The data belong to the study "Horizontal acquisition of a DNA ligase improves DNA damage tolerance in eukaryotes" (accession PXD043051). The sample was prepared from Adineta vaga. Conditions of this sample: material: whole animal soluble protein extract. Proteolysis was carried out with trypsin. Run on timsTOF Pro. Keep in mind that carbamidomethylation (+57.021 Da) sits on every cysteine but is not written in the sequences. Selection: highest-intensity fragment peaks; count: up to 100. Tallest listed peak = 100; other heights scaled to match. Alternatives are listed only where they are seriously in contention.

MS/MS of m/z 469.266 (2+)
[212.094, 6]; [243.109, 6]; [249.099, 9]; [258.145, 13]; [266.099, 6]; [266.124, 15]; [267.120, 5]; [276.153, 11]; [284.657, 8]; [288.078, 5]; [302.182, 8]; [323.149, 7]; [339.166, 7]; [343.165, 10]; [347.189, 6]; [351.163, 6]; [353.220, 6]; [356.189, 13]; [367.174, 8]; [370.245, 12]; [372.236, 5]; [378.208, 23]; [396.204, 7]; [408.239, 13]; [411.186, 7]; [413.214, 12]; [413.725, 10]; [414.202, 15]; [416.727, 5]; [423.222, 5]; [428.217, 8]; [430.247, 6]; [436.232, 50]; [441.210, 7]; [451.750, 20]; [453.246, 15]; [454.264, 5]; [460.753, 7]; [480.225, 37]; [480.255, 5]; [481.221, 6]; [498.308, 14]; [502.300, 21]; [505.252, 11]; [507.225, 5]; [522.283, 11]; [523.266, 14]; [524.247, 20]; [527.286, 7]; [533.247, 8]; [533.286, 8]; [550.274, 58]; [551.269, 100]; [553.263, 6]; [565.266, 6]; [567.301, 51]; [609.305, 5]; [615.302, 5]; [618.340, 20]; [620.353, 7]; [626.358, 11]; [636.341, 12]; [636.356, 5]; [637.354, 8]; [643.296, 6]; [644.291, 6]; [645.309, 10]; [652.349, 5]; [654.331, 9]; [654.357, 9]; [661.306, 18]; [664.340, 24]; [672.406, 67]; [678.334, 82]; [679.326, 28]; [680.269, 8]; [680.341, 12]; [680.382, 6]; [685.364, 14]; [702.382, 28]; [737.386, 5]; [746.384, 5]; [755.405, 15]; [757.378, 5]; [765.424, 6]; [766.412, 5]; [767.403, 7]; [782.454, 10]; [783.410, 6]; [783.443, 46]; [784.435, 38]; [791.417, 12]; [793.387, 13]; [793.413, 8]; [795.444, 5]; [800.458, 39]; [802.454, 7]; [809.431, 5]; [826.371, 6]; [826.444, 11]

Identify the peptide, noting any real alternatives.
HQGINQLK
Confidence: almost certain, 99%
Runners-up: none

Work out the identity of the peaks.
b6 at 678.334, y6 at 672.406, b5 at 550.274, b4 at 436.232, y7-NH3 at 783.443, y7 at 800.458, y4 at 502.300, b6-NH3 at 661.306, b2 at 266.124, a4 at 408.239, y3-H2O at 370.245, internal QGIN at 413.214, b7 at 791.417, a5 at 522.283, b2-NH3 at 249.099, b5-NH3 at 533.247, precursor-NH3++ at 460.753, b3 at 323.149

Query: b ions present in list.
b2, b3, b4, b5, b6 and b7.